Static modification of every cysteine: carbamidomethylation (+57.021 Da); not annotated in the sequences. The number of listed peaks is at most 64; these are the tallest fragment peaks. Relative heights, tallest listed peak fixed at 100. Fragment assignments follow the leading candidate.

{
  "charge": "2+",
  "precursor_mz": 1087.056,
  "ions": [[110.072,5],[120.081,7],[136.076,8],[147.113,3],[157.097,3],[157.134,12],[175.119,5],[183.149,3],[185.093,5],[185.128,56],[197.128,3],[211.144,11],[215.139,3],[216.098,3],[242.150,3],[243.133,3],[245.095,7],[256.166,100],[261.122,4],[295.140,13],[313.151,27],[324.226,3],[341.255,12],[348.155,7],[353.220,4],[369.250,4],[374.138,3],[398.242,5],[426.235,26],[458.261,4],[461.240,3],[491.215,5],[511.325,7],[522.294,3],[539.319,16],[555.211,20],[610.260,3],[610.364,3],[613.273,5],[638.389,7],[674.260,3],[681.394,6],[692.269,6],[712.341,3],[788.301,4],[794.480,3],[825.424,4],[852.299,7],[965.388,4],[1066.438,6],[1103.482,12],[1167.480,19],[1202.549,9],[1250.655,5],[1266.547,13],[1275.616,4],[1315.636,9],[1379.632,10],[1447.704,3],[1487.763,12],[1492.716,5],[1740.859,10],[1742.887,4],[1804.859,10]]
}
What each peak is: 555.211 = y4, 692.269 = y5 +H, 852.299 = y6 +C, 965.388 = y7 +I, 1066.438 = y8 +T, 1167.480 = y9 +T, 1266.547 = y10 +V, 1379.632 = y11 +L, 1492.716 = y12 +L, 1804.859 = y15 +PSQ, 185.128 = b2 +IA, 256.166 = b3 +A, 369.250 = b4 +L, 681.394 = b7 +PSQ, 794.480 = b8 +L, 491.215 = y4-CH4SO, 674.260 = y5-H2O, 788.301 = y6-CH4SO, 1103.482 = y9-CH4SO, 1202.549 = y10-CH4SO, 1315.636 = y11-CH4SO, 1740.859 = y15-CH4SO, 157.134 = a2, 341.255 = a4, 157.097 = int(PS-CO), 183.149 = int(LP-CO), 185.093 = int(PS), 197.128 = int(TI-H2O), 211.144 = int(LP), 215.139 = int(TI), 216.098 = int(SQ), 242.150 = int(QL), 245.095 = int(PM[Oxidation]), 295.140 = int(PSQ-H2O), 313.151 = int(PSQ), 353.220 = int(AALP), 374.138 = int(PM[Oxidation]E), 426.235 = int(LPSQ), 539.319 = int(PSQLL), 638.389 = int(PSQLLV), 110.072 = imm. H, 136.076 = imm. Y
Call: IAALPSQLLVTTICHPM[Oxidation]EY
How sure: confident, 98%
PTMs: oxidation on M17; Monoisotopic mass: 2172.0959 Da; Neutral mass: 2172.097 Da; Stretches of unproven order: I1-A2, P5-Q7, P16-Y19

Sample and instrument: Species in the dataset: Spodoptera frugiperda and Trichoplusia ni. Protease for the digest: trypsin. Charge deconvolution was applied to those fragments whose charge was readable.